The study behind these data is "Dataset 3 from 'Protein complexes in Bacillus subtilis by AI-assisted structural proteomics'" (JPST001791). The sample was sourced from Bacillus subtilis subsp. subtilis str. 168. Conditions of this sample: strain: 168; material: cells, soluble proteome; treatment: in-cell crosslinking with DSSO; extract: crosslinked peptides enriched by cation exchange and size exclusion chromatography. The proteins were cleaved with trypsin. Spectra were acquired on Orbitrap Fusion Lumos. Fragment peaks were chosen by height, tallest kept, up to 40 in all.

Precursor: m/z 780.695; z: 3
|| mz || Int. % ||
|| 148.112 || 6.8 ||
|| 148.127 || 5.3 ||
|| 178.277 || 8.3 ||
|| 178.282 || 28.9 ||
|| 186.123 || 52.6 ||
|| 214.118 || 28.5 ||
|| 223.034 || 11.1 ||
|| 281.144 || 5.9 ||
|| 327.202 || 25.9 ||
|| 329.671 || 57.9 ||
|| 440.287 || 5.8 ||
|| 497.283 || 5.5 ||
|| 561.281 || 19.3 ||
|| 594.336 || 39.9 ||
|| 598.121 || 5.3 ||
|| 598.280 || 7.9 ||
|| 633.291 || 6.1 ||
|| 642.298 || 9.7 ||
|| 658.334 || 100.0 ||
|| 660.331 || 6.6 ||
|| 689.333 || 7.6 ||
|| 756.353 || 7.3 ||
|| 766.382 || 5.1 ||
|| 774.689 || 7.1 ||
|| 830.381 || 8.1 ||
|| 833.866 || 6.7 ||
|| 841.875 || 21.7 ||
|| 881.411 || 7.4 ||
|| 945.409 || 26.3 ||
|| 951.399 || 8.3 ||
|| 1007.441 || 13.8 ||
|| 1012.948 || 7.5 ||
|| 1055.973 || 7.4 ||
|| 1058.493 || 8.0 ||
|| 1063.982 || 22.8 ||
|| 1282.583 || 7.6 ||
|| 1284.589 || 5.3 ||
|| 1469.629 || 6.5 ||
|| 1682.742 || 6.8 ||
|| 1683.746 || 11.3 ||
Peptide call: NVLIEM(ox)HGNNGSIDGDPPAAM(ox)R
How sure: 0.90
Not ruled out: none found
Modifications: oxidation on M6 and oxidation on M21 | Elemental formula: C95H154N30O35S2 | Bond coverage: 9 of 21 | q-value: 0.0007 | Protein: DNA topoisomerase 4 subunit A (parC, Q45066) | Location: 99-120 | Organism: Bacillus subtilis | Precursor neutral mass: 2339.063 Da | Residues the ladder does not order: N1-V2, E5-G11, G15-D16, P18-R22
Labelled peaks: a2 = 186.123, b2 = 214.118, y5²⁺ = 281.144, b3 = 327.202, y6²⁺ = 329.671, b4 = 440.287, y5-CH4SO = 497.283, y5 = 561.281, y6-CH4SO = 594.336, b11²⁺ = 598.280, y6 = 658.334, b13-H2O²⁺ = 689.333, y8-CH4SO = 766.382, parent-H2O³⁺ = 774.689, y8 = 830.381, b16²⁺ = 841.875, y9-CH4SO = 881.411, y9 = 945.409, y19²⁺ = 1007.441, y10 = 1058.493, y20²⁺ = 1063.982, b12 = 1282.583, b16 = 1682.742, b16 iso1 = 1683.746